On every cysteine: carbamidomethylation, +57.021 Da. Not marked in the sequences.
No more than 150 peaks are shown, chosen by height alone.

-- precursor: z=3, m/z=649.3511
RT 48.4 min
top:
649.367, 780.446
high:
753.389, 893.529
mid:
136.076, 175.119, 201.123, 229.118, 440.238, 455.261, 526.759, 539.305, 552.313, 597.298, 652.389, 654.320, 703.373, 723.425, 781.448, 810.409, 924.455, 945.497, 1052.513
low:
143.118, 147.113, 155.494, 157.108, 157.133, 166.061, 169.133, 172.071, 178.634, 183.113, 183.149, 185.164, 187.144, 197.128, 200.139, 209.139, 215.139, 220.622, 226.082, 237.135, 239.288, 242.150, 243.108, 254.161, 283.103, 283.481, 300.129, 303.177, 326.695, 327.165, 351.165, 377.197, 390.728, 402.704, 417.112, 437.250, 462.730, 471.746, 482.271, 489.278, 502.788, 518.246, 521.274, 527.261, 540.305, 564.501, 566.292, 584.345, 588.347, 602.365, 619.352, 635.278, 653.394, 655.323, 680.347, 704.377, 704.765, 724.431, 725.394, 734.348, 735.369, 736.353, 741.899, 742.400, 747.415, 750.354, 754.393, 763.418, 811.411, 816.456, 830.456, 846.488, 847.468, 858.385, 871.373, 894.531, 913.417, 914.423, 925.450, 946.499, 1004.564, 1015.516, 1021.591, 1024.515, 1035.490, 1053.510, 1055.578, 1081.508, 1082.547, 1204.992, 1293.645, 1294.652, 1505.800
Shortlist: {"RPLDDGVGNQLGALVHQR selected as M+1": "90%"}
Modified residues: none; Calculated mass: 1944.0290 Da; Intensity explained: 63%; Species: Homo sapiens; Residues the ladder does not order: R1-P2, L3-D4
Marked peaks: 157.108 (y1-H2O) | 172.071 (int. GN) | 175.119 (y1) | 201.123 (int. LD-CO) | 220.622 (y3++) | 229.118 (int. LD) | 237.135 (b2-NH3) | 242.150 (int. QL) | 243.108 (int. NQ) | 254.161 (b2) | 300.129 (int. GNQ) | 303.177 (y2) | 326.695 (y5++) | 377.197 (b7++) | 390.728 (y7++) | 440.238 (y3) | 462.730 (b9++) | 482.271 (b4) | 502.788 (y9-NH3++) | 518.246 (b10-NH3++) | 526.759 (b10++) | 527.261 (b10++ iso1) | 539.305 (y4) | 540.305 (y4 iso1) | 597.298 (b5) | 652.389 (y5) | 653.394 (y5 iso1) | 654.320 (b6) | 655.323 (b6 iso1) | 723.425 (y6) | 724.431 (y6 iso1) | 725.394 (a7) | 753.389 (b7) | 754.393 (b7 iso1) | 763.418 (y7-NH3) | 780.446 (y7) | 781.448 (y7 iso1) | 810.409 (b8) | 811.411 (b8 iso1) | 893.529 (y8) | 894.531 (y8 iso1) | 924.455 (b9) | 925.450 (b9 iso1) | 1004.564 (y9-NH3) | 1021.591 (y9) | 1024.515 (a10) | 1035.490 (b10-NH3) | 1052.513 (b10) | 1053.510 (b10 iso1) | 1293.645 (b13) | 1294.652 (b13 iso1) | 1505.800 (b15)

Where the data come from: The biological material was derived from Homo sapiens. Sample details: strain: primary adipose-derived stem cells; medium: StemPro E8 serum- and albumin-free medium; time: 24 h preconditioning; method: nanoUPLC C18 reversed phase, Q Exactive Plus, positive mode, label-free. Peptides were generated by digestion with trypsin. Ion dissociation was performed by HCD.